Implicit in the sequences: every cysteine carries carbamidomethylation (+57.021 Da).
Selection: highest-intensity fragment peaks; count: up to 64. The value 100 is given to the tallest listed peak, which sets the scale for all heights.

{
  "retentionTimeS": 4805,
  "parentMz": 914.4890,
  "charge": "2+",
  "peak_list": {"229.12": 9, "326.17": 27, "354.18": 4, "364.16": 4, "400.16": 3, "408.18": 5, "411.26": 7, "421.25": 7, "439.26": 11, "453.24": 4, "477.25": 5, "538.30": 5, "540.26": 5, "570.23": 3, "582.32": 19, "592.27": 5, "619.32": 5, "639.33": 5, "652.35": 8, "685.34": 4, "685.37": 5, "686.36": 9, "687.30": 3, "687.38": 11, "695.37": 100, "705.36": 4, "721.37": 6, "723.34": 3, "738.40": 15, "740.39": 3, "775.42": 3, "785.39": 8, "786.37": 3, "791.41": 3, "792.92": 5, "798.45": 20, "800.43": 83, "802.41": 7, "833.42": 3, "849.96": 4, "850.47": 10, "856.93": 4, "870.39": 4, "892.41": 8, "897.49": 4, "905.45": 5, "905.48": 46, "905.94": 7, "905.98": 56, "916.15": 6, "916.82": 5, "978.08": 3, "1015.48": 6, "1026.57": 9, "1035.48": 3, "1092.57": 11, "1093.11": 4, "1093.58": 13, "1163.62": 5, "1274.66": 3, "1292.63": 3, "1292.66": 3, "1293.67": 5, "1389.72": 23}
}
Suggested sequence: EVPIPEHIDIFYLSR, probability 0.99
PTMs: none; Formula: C86H130N20O24; Theoretical neutral mass: 1826.9567 Da; Bonds covered: 10 of 14
Peak annotations: y11(2+) (695.37) | y13(2+) (800.43) | prec-NH3(2+) (905.98) | prec-H2O(2+) (905.48) | b3 (326.17) | y11 (1389.72) | y6 (798.45) | y9(2+) (582.32) | int(PIPEHI) (687.38) | b4 (439.26) | y11-H2O(2+) (686.36) | y8 (1026.57) | b2 (229.12) | b4-H2O (421.25) | a4 (411.26) | b7 (802.41) | y5 (685.37) | y4 (538.30) | int(PEHID) (592.27) | int(IPEH) (477.25) | y10+i (1293.67) | y9 (1163.62) | int(PEHIDI) (705.36) | int(PEH) (364.16) | y14(2+) (849.96) | b8-H2O (897.49) | y13-H2O(2+) (791.41) | y10 (1292.66) | y10-H2O (1274.66)
Probable co-eluting peptide: WPGQAVVPPISMATTFK, charge 2, m/z 915.49; its peaks: b5 (540.26) | b6 (639.33) | b7 (738.40) | y7 (785.39) | y10 (1092.57)

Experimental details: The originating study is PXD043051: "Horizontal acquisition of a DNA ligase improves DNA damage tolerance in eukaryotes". This sample is of Adineta vaga origin. Sample conditions: material: whole animal soluble protein extract. Digestion was done with trypsin. Recorded on timsTOF Pro.